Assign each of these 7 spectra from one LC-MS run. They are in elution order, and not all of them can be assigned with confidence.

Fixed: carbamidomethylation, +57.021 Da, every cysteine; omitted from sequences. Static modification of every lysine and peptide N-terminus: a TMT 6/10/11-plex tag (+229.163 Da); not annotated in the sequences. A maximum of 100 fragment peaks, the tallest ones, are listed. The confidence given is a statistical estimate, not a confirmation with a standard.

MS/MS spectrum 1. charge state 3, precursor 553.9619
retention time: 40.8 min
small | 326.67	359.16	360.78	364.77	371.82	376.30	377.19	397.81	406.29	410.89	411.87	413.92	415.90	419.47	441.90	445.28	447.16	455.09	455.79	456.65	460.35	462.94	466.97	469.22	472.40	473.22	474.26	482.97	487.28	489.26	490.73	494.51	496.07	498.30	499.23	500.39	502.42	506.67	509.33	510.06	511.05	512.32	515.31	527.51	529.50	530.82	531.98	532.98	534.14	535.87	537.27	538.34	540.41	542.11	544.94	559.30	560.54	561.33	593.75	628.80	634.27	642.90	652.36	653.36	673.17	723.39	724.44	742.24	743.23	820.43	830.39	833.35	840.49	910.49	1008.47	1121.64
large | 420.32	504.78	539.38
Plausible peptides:
#1 ETVNS[+79.9663]PAIYK, probability 99%
Modified residues: phosphorylation on S5
Peak labels:
m/z 371.82: b5-H3PO4 2+
m/z 376.30: y1
m/z 377.19: y1 iso1
m/z 410.89: y5 2+
m/z 420.32: b6-H3PO4 2+
m/z 445.28: y6-H3PO4 2+
m/z 455.79: b7-H3PO4 2+
m/z 469.22: b6 2+
m/z 502.42: y7-H3PO4 2+
m/z 504.78: b7 2+
m/z 512.32: b8-H3PO4 2+
m/z 539.38: y2
m/z 540.41: y2 iso1
m/z 559.30: b3
m/z 561.33: b8 2+
m/z 593.75: b9-H3PO4 2+
m/z 652.36: y3
m/z 653.36: y3 iso1
m/z 723.39: y4
m/z 724.44: y4 iso1
m/z 840.49: b5
m/z 910.49: b7-H3PO4
m/z 1008.47: b7

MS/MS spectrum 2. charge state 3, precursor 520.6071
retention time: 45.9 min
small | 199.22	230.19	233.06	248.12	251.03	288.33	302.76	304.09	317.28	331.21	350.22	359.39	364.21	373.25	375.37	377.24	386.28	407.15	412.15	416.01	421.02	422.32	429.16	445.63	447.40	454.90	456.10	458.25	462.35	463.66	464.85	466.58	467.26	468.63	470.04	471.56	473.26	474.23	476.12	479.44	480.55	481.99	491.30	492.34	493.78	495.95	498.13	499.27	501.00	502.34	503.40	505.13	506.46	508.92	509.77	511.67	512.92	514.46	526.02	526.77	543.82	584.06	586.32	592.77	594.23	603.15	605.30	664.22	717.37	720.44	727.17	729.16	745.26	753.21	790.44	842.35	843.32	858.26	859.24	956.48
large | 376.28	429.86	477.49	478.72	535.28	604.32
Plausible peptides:
#1 SS[+79.9663]STGNLLDK, probability 45%
#2 SSS[+79.9663]TGNLLDK, probability 40%
#3 S[+79.9663]SSTGNLLDK, probability 10%
These differ only in where the modification sits.
Peak labels, taking the likeliest candidate:
m/z 302.76: y3 2+
m/z 373.25: b6-H3PO4 2+
m/z 376.28: y1
m/z 377.24: y1 iso1
m/z 422.32: b6 2+
m/z 429.86: b7-H3PO4 2+
m/z 470.04: b7-H2O 2+
m/z 478.72: b7 2+
m/z 535.28: b8 2+
m/z 543.82: b9-H3PO4 2+
m/z 586.32: y3-H2O
m/z 592.77: b9 2+
m/z 604.32: y3
m/z 605.30: y3 iso1
m/z 745.26: b6-H3PO4
m/z 843.32: b6
m/z 956.48: b7

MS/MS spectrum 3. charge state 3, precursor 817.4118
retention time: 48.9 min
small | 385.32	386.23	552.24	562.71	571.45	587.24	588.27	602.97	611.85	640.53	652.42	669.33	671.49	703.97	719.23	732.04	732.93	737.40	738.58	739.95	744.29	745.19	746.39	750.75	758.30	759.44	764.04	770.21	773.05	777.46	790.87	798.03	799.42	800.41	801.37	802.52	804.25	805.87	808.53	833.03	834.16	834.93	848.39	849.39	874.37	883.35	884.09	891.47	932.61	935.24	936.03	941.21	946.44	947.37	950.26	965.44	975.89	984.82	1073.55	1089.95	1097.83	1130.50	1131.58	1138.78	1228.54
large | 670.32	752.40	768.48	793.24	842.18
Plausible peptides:
#1 QNDT[+79.9663]PKGPQPPTVS[+79.9663]PIR, probability 75%
#2 QNDT[+79.9663]PKGPQPPT[+79.9663]VSPIR, probability 20%
These differ only in where the modification sits.
Peak labels, taking the likeliest candidate:
m/z 385.32: y3
m/z 562.71: b6-H3PO4 2+
m/z 587.24: b3
m/z 588.27: b3 iso1
m/z 611.85: b6 2+
m/z 670.32: b4-H3PO4
m/z 671.49: b4-H3PO4 iso1
m/z 703.97: b9-H3PO4 2+
m/z 752.40: y6
m/z 768.48: b4
m/z 793.24: y13-H3PO4 2+ or y12 2+
m/z 842.18: y13 2+
m/z 932.61: y14 2+
m/z 946.44: y8
m/z 947.37: y8 iso1
m/z 950.26: b13 2+
m/z 984.82: b14-H3PO4 2+
m/z 1089.95: b16-H3PO4 2+

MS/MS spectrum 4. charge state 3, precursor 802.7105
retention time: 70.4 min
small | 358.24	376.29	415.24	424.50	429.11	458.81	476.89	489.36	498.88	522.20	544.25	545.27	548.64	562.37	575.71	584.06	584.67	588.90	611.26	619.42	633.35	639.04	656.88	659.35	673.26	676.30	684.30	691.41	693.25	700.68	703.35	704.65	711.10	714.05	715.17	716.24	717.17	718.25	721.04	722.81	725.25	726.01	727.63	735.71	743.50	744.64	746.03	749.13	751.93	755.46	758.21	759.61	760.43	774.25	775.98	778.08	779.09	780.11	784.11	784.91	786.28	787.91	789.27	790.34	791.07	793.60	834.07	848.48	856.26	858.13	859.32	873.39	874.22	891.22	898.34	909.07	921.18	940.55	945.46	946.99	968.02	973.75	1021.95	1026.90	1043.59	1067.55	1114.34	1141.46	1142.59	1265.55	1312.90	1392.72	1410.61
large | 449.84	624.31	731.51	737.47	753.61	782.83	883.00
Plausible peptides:
#1 QAPFRS[+79.9663]PTAPSVFS[+79.9663]PTGNR, probability 95%
Modified residues: phosphorylation on S6 and phosphorylation on S14
Peak labels:
m/z 358.24: b1
m/z 449.84: b6-H3PO4 2+
m/z 544.25: y5
m/z 545.27: y5 iso1
m/z 548.64: b8-H3PO4 2+
m/z 624.31: b9-H2O 2+
m/z 633.35: b9 2+ or b10-H3PO4 2+
m/z 676.30: b11-H3PO4 2+
m/z 693.25: y6-H2O
m/z 883.00: b14-H3PO4 2+
m/z 1043.59: y10-H3PO4
m/z 1067.55: b18-H3PO4 2+
m/z 1141.46: y10
m/z 1142.59: y10 iso1
m/z 1265.55: b9
m/z 1410.61: y13

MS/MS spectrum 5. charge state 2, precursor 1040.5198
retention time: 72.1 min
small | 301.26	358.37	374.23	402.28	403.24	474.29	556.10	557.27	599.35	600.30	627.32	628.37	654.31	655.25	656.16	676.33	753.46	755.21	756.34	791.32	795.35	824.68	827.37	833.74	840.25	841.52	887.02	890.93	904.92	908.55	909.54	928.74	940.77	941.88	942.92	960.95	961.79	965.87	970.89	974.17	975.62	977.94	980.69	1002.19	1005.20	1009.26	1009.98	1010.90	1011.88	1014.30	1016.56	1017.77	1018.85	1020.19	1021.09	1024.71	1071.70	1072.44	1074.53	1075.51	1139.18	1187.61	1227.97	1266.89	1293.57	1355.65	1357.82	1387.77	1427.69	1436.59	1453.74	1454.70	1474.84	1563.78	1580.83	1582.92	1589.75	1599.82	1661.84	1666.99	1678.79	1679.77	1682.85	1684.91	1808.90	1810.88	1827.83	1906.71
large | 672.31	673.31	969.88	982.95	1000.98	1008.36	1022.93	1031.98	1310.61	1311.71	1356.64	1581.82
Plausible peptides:
#1 ATPGAPALTSMT[+79.9663]PTAVER, probability 80%
#2 ATPGAPALTS[+79.9663]MTPTAVER, probability 15%
These differ only in where the modification sits.
Peak labels, taking the likeliest candidate:
m/z 301.26: b1
m/z 374.23: a2
m/z 402.28: b2
m/z 403.24: y3
m/z 474.29: y4
m/z 599.35: a5
m/z 627.32: b5
m/z 628.37: b5 iso1
m/z 654.31: y6-H2O
m/z 655.25: y6-H2O iso1
m/z 672.31: y6
m/z 673.31: y6 iso1
m/z 791.32: y15 2+ or y16-H3PO4 2+
m/z 795.35: b7
m/z 841.52: y17-H3PO4 2+
m/z 908.55: b8
m/z 1074.53: y10-H3PO4
m/z 1075.51: y10-H3PO4 iso1
m/z 1187.61: y11-H3PO4
m/z 1310.61: b12-H3PO4
m/z 1355.65: y13-H3PO4
m/z 1356.64: y12
m/z 1357.82: y12 iso1
m/z 1436.59: y13-NH3
m/z 1453.74: y13
m/z 1563.78: y15-H2O
m/z 1580.83: y16-H3PO4
m/z 1581.82: y15
m/z 1582.92: y15 iso1
m/z 1661.84: y16-NH3
m/z 1678.79: y16

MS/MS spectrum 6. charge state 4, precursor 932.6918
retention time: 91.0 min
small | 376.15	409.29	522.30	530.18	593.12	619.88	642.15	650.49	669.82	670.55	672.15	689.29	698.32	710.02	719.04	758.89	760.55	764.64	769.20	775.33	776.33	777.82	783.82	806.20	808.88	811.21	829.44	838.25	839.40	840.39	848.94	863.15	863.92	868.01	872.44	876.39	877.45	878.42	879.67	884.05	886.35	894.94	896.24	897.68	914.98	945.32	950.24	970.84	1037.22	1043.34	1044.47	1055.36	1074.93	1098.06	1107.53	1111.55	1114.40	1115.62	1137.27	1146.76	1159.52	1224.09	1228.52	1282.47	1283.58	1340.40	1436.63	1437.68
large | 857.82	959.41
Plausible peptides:
#1 AFAAVPTSHPPEDAPAQPPT[+79.9663]PGPAAS[+79.9663]PEQLSFR, probability 98%
Modified residues: phosphorylation on T20 and phosphorylation on S26
Peak labels:
m/z 409.29: y3
m/z 669.82: y13-H3PO4 2+
m/z 689.29: b5
m/z 719.04: y13 2+
m/z 760.55: y14-H3PO4 2+
m/z 775.33: b13 2+
m/z 808.88: y15-H3PO4 2+
m/z 811.21: b14 2+
m/z 857.82: y15 2+ or y16-H3PO4 2+
m/z 876.39: y7
m/z 877.45: y7 iso1
m/z 894.94: b16 2+
m/z 945.32: y8-H3PO4
m/z 959.41: b17 2+
m/z 1043.34: y8
m/z 1044.47: y8 iso1
m/z 1098.06: b20-H3PO4 2+
m/z 1114.40: y9
m/z 1436.63: y13
m/z 1437.68: y13 iso1

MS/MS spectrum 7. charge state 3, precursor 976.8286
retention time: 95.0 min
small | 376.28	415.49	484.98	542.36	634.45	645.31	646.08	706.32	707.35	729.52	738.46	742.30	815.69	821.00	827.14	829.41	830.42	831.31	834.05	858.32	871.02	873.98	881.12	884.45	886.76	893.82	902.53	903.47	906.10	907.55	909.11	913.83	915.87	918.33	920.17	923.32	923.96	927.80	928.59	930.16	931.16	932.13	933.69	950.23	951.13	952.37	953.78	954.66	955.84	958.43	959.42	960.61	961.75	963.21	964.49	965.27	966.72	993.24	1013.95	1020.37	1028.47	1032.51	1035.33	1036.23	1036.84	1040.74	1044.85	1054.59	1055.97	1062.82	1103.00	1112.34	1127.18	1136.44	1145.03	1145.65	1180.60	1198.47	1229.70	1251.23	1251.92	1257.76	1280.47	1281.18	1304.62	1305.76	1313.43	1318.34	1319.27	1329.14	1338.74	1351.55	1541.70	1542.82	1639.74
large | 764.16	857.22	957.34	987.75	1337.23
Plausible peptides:
#1 VNVTVDYIRPAS[+79.9663]PATETVPAFSER, probability 99%
Modified residues: phosphorylation on S12
Peak labels:
m/z 542.36: b3
m/z 645.31: b9 2+
m/z 706.32: y6
m/z 707.35: y6 iso1
m/z 742.30: b5
m/z 764.16: b12-H3PO4 2+
m/z 829.41: y22 3+ or a6
m/z 857.22: b6
m/z 858.32: b6 iso1
m/z 906.10: y8 or y17-H3PO4 2+
m/z 987.75: y18-H3PO4 2+
m/z 1020.37: b7
m/z 1035.33: y9
m/z 1044.85: y19-H3PO4 2+
m/z 1103.00: b18-H2O 2+
m/z 1112.34: b18 2+
m/z 1136.44: y10
m/z 1145.03: y21-H3PO4 2+
m/z 1313.43: b22 2+
m/z 1541.70: y15-H3PO4
m/z 1639.74: y15

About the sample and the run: Sample species: Homo sapiens. Sample details: strain: HEK293T; material: cells; extract: phosphopeptide enrichment (Fe-NTA); fraction: 5. The digest was prepared with trypsin. These are CID spectra acquired on Orbitrap Fusion Lumos. The fragment scans are low resolution (about ±0.5 m/z).